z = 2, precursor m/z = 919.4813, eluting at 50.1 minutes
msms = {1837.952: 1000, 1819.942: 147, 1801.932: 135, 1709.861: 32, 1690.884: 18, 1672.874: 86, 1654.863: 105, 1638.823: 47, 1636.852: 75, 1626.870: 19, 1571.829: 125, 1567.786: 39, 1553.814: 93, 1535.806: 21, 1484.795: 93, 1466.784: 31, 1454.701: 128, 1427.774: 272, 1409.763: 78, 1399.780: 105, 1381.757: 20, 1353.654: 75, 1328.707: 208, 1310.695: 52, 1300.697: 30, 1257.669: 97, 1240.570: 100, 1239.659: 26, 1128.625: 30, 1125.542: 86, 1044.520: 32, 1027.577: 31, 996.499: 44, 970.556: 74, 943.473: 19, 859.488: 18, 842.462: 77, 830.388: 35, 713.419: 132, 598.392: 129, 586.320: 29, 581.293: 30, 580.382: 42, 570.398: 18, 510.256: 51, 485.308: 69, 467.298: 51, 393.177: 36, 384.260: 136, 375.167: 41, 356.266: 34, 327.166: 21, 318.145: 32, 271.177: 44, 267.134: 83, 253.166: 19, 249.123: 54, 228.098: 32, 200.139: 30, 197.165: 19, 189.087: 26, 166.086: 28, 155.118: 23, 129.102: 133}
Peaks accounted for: 166.086 = y1; 267.134 = y2; 510.256 = y5; 581.293 = y6; 996.499 = y10; 1125.542 = y11; 1240.570 = y12; 1353.654 = y13; 1454.701 = y14; 1567.786 = y15; 1638.823 = y16; 1709.861 = y17; 200.139 = b2; 271.177 = b3; 384.260 = b4; 485.308 = b5; 598.392 = b6; 713.419 = b7; 842.462 = b8; 970.556 = b9; 1027.577 = b10; 1128.625 = b11; 1257.669 = b12; 1328.707 = b13; 1427.774 = b14; 1484.795 = b15; 1571.829 = b16; 1672.874 = b17; 249.123 = y2-H2O; 393.177 = y4-H2O; 253.166 = b3-H2O; 467.298 = b5-H2O; 580.382 = b6-H2O; 1239.659 = b12-H2O; 1310.695 = b13-H2O; 1409.763 = b14-H2O; 1466.784 = b15-H2O; 1553.814 = b16-H2O; 1654.863 = b17-H2O; 356.266 = a4; 570.398 = a6; 1399.780 = a14; 1837.952 = precursor; 189.087 = int. ST
Peptide: KAALTIDEKGTEAVGSTF (prob. 99%)
Precursor error: +0.6 ppm; Matched intensity: 82%; Bonds covered: 17 of 17; Source protein: Alpha-1-antiproteinase (SERPINA1, P34955); Organism: Bos taurus; Observed mass: 1836.948 Da; Order not shown by the fragments: none

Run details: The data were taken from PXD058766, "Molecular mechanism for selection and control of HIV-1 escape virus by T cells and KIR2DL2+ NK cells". Species in the dataset: Homo sapiens and Human immunodeficiency virus 1. Sample conditions: strain: CD4.221-C*12:02; material: B lymphoblastoid cells; treatment: HIV-1 NL4-3 PolV472A infection; genotype: virus Pol V472A mutant; time: 3 days post infection; extract: HLA class I peptides (W6/32 immunoprecipitation); fraction: even fraction pool. The peptides went into the measurement without being digested by a protease. Mass spectrometer used: Q Exactive HF.